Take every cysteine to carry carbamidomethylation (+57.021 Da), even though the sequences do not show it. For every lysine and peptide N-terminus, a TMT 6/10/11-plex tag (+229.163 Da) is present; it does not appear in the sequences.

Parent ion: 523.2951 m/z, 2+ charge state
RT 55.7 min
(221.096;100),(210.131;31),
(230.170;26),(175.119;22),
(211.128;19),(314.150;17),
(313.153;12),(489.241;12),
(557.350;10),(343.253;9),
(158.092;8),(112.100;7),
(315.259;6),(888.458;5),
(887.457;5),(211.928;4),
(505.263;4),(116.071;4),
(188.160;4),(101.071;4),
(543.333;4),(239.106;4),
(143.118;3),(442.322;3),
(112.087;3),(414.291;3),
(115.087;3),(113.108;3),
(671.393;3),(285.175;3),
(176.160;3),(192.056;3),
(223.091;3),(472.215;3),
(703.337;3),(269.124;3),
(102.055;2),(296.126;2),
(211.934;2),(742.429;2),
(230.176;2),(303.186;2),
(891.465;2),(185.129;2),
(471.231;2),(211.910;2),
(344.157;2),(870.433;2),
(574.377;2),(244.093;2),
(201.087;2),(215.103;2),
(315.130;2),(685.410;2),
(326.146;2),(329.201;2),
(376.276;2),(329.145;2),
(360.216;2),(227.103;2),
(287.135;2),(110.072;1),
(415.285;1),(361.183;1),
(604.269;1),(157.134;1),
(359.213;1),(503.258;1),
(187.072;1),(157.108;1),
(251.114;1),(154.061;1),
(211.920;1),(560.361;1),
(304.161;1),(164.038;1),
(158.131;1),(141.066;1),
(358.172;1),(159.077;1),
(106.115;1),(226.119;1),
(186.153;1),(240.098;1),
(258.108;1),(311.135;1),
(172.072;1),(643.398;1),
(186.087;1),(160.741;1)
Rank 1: IVDQGER, probability 99%
Elemental formula: C41[13C]4H77N12[15N]O15; Theoretical neutral mass: 1044.5767 Da; Precursor mass error: -1.0 ppm; Protein match: COP9 signalosome complex subunit 4 (CSN4, Q9V345); Position in protein: 223-229; Residues whose order the peaks leave open: none
Identified fragments:
mz,ion
101.071,immonium Q
102.055,immonium E
112.087,immonium R-NH3
157.108,y1-H2O
158.092,y1-NH3
175.119,y1
230.170,cleaved tag
287.135,y2-NH3
304.161,y2
315.130,internal QGE
315.259,a1
343.253,b1
344.157,y3-NH3
361.183,y3
442.322,b2
471.231,y4-H2O
472.215,y4-NH3
489.241,y4
557.350,b3
604.269,y5
685.410,b4
703.337,y6
742.429,b5

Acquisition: The sample derives from Drosophila melanogaster. The protein sample was treated with trypsin for digestion. Fragment ions were generated by HCD.